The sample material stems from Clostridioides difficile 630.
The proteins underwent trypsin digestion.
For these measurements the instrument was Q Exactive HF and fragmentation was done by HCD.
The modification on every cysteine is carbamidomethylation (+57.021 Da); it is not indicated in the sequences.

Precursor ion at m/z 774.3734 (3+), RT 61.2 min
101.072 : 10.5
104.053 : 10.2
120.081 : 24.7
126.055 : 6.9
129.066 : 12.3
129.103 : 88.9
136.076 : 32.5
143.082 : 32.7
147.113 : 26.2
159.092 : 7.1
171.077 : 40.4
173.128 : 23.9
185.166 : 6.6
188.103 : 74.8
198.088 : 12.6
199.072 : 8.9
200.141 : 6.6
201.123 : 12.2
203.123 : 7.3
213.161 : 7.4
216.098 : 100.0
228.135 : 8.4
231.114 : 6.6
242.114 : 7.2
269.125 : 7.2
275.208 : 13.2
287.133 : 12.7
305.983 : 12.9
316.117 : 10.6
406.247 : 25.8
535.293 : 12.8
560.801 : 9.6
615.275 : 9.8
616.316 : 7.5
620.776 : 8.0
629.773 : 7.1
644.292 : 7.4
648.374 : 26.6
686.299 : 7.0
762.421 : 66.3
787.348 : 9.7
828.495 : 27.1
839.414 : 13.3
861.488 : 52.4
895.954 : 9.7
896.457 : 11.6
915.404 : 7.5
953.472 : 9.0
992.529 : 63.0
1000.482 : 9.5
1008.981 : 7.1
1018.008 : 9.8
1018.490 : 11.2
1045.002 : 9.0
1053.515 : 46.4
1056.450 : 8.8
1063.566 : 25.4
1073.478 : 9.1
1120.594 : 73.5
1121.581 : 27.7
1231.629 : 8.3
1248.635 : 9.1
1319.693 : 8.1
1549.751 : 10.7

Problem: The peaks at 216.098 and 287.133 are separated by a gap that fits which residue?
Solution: Observed 71.035, residue mass 71.037, matched to alanine (A).

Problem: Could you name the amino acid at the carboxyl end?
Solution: The residue is lysine (K).

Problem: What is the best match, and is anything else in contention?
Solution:
1. NTAEDLKDDAQGAMVNLEMKK [near certain]

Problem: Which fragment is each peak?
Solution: 101.072 (immonium Q), 104.053 (immonium M), 129.066 (int(GA)), 129.103 (y1-H2O), 147.113 (y1), 188.103 (a2), 198.088 (b2-H2O), 199.072 (b2-NH3), 200.141 (int(NL-CO)), 216.098 (b2), 228.135 (int(NL)), 269.125 (b3-H2O), 275.208 (y2), 287.133 (b3), 316.117 (int(AED)), 406.247 (y3), 535.293 (y4), 560.801 (y10^2), 616.316 (y11-NH3^2), 620.776 (b12-H2O^2), 629.773 (b12^2), 644.292 (b6), 648.374 (y5), 762.421 (y6), 839.414 (y15^2), 861.488 (y7), 895.954 (y16^2), 896.457 (y16^2+i), 953.472 (y17^2), 992.529 (y8), 1008.981 (y18-H2O^2), 1018.008 (y18^2), 1045.002 (y19-NH3^2), 1053.515 (y19^2), 1056.450 (b10-NH3), 1063.566 (y9), 1073.478 (b10), 1120.594 (y10), 1231.629 (y11-NH3), 1248.635 (y11), 1319.693 (y12), 1549.751 (y14)

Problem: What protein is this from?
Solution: Uncharacterized protein (CD630_21120, Q185Q3), residues 54 to 74.

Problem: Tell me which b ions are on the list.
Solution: b2, b3, b6, b10 and b12.

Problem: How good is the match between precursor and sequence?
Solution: Compared with the calculated m/z (774.3752), the error amounts to -2.4 ppm.